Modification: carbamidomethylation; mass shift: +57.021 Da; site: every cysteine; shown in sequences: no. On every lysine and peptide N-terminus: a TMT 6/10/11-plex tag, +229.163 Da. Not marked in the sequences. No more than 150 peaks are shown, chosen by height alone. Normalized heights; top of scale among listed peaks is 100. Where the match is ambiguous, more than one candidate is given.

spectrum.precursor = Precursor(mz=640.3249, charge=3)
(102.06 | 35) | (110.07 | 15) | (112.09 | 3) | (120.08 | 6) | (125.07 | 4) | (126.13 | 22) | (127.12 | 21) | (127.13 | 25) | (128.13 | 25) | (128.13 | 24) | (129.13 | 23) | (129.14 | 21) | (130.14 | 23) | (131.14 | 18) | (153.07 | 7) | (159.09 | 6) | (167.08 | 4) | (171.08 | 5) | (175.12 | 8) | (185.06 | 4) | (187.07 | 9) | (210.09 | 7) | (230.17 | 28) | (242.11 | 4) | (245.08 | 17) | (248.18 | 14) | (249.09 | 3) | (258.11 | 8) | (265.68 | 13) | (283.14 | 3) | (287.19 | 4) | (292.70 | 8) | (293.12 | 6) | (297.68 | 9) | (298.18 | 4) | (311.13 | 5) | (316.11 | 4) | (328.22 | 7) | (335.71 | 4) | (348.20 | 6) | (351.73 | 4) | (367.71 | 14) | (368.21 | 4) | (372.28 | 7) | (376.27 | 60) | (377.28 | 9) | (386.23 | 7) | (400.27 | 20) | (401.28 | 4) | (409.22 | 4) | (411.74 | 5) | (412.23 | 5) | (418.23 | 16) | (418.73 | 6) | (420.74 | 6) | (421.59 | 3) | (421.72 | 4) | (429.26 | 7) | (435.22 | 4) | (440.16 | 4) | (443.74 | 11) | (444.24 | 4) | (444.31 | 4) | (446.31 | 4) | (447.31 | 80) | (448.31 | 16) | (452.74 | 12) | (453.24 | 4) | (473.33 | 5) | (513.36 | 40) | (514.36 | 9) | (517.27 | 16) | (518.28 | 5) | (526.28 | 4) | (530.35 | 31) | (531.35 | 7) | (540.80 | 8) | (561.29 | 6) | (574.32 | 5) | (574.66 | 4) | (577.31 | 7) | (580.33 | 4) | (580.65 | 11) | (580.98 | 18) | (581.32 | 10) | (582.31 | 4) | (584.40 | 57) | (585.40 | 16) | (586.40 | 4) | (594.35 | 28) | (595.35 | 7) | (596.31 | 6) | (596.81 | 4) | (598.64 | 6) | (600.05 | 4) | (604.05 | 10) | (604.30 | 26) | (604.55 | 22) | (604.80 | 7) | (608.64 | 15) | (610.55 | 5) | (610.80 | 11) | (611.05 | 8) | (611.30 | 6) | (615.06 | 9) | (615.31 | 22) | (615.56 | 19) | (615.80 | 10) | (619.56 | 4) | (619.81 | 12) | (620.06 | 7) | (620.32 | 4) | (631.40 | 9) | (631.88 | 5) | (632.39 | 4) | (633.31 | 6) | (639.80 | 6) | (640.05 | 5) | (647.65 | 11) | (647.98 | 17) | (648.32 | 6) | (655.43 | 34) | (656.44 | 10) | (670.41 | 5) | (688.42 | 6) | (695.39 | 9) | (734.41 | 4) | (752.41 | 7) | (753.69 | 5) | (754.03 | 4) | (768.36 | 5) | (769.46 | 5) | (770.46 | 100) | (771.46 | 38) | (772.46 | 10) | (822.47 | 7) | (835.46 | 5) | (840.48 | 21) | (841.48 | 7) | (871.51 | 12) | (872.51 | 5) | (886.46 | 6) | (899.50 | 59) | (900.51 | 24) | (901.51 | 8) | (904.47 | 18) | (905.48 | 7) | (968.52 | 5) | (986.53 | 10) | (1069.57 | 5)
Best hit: GILAADEST(+79.97)GTM(+15.99)AK [probable]
Mods: phosphorylation on T9 and oxidation on M12 | Monoisotopic mass: 1917.9524 Da | Backbone bonds with an ion: 13 of 13 | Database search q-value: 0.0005 | Source protein: Fructose-bisphosphate aldolase B (aldob, Q8JH71) | Location: 29-42 | Organism: Danio rerio | Precursor neutral mass: 1917.953 Da | Residues whose order the peaks leave open: none
Annotated peaks:
m/z 770.46: b6+
m/z 447.31: y2+
m/z 376.27: y1+
m/z 899.50: b7+
m/z 584.40: b4+
m/z 513.36: b3+
m/z 771.46: b6+ M+1
m/z 102.06: imm E
m/z 655.43: b5+
m/z 530.35: y3-CH4SO+
m/z 594.35: y3+
m/z 230.17: intact tag
m/z 127.13: tag reporter
m/z 128.13: tag reporter
m/z 128.13: tag reporter
m/z 900.51: b7+ M+1
m/z 130.14: tag reporter
m/z 129.13: tag reporter
m/z 126.13: tag reporter
m/z 129.14: tag reporter
m/z 127.12: tag reporter
m/z 400.27: b2+
m/z 131.14: tag reporter
m/z 245.08: int(DE)
m/z 418.23: y6-H3PO4++
m/z 585.40: b4+ M+1
m/z 448.31: y2+ M+1
m/z 367.71: y5-H2O++
m/z 265.68: y3-CH4SO++
m/z 871.51: a7+
m/z 986.53: b8+
m/z 772.46: b6+ M+2
m/z 656.44: b5+ M+1
m/z 377.28: y1+ M+1
m/z 631.40: y4-CH4SO+
m/z 187.07: int(AD)
m/z 514.36: b3+ M+1
m/z 297.68: y3++
m/z 695.39: y4+
m/z 901.51: b7+ M+2
m/z 258.11: int(AAD)
m/z 595.35: y3+ M+1
m/z 372.28: a2+
m/z 531.35: y3-CH4SO+ M+1
m/z 752.41: y5+
m/z 688.42: y5-CH4SO+
m/z 418.73: y6-H3PO4++ M+1
m/z 348.20: y4++
m/z 835.46: y6-H3PO4+
m/z 968.52: b8-H2O+
m/z 1069.57: b9-H3PO4+
m/z 872.51: a7+ M+1
m/z 368.21: y5-H2O++ M+1
m/z 316.11: int(ADE)
m/z 586.40: b4+ M+2
m/z 287.19: b1+
m/z 401.28: b2+ M+1
m/z 734.41: y5-H2O+
m/z 298.18: y3++ M+1
m/z 249.09: int(TM(+15.99))

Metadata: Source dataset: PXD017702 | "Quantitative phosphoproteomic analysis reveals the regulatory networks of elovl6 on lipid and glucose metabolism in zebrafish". The biological source of the sample is Danio rerio. The sample: material: liver; extract: IMAC phosphopeptide enrichment; tmt mix: wild type and elovl6 knockout livers. The digest was prepared with trypsin. Instrument and fragmentation method: Q Exactive Plus, HCD.